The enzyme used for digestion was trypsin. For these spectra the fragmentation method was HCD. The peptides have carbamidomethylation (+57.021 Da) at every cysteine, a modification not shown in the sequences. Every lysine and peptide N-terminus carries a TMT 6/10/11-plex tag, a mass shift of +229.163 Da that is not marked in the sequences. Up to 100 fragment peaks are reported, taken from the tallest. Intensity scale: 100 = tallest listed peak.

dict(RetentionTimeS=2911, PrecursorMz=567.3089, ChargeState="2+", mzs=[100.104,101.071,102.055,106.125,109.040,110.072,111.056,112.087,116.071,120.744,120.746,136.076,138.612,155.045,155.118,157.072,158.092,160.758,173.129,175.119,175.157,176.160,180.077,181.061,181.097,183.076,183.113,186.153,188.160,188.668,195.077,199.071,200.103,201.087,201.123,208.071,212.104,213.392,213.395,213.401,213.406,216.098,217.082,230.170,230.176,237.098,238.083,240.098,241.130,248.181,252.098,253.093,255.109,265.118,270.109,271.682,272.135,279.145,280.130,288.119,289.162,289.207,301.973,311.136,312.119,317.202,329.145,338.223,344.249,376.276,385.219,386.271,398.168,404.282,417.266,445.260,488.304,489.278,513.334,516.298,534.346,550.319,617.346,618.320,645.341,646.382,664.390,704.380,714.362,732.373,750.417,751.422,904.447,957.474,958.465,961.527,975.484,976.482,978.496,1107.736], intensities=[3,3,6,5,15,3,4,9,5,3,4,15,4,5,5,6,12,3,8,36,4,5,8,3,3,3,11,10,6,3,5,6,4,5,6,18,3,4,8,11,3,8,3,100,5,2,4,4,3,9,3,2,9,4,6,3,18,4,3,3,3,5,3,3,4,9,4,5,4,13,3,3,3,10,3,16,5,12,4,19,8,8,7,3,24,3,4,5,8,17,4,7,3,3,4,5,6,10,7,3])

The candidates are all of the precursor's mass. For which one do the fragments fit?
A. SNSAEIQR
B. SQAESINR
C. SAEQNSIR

SQAESINR, option B. Matched b and y ions per candidate: 2 for A, 9 for B and 5 for C.

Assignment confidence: 99%
Annotation:
* 230.170 = cleaved tag
* 175.119 = y1+
* 645.341 = b4+
* 516.298 = b3+
* 272.135 = y2-NH3+
* 732.373 = b5+
* 445.260 = b2+
* 158.092 = y1-NH3+
* 489.278 = y4+
* 112.087 = R-NH3 immonium
* 317.202 = b1+
* 714.362 = b5-H2O+
* 617.346 = a4+
* 102.055 = E immonium
* 270.109 = int(AES-H2O)
* 488.304 = a3+
* 704.380 = a5+
* 289.207 = a1+
* 329.145 = int(QAE)
* 311.136 = int(QAE-H2O)
* 288.119 = int(AES)
* 618.320 = y5+
* 289.162 = y2+
* 101.071 = Q immonium
* 385.219 = y3-NH3+
* 417.266 = a2+